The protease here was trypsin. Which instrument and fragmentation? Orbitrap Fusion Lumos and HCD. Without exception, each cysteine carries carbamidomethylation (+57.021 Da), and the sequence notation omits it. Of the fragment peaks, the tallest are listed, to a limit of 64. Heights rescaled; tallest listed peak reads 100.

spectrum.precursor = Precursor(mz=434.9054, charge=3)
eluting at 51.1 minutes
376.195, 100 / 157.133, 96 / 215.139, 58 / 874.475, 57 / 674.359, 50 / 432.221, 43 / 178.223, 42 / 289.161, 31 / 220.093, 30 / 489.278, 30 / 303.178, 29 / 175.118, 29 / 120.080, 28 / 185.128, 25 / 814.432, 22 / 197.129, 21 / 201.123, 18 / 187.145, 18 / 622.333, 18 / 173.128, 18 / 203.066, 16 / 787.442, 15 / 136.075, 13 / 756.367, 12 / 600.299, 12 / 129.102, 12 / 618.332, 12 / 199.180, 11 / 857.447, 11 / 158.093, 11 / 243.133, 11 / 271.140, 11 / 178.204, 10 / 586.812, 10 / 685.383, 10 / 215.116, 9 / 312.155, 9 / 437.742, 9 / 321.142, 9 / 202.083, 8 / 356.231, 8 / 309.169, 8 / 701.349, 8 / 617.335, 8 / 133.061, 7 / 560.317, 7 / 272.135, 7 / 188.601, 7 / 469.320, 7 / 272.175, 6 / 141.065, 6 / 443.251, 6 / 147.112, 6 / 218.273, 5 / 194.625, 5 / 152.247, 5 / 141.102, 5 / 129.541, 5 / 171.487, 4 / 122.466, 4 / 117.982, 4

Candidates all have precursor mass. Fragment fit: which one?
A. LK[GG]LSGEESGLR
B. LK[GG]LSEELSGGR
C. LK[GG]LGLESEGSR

Answer: B
b and y ions with a match: 3 for A, 10 for B and 3 for C.

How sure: near certain, 99%
Peak identities: y1 at 175.118; y3 at 289.161; y4 at 376.195; y4++ at 188.601; y5 at 489.278; y6 at 618.332; b2 at 356.231; b3 at 469.320; b5 at 685.383; b6 at 814.432; y1-NH3 at 158.093; y2-NH3 at 215.116; y3-NH3 at 272.135; y6-H2O at 600.299; int(SGG) at 202.083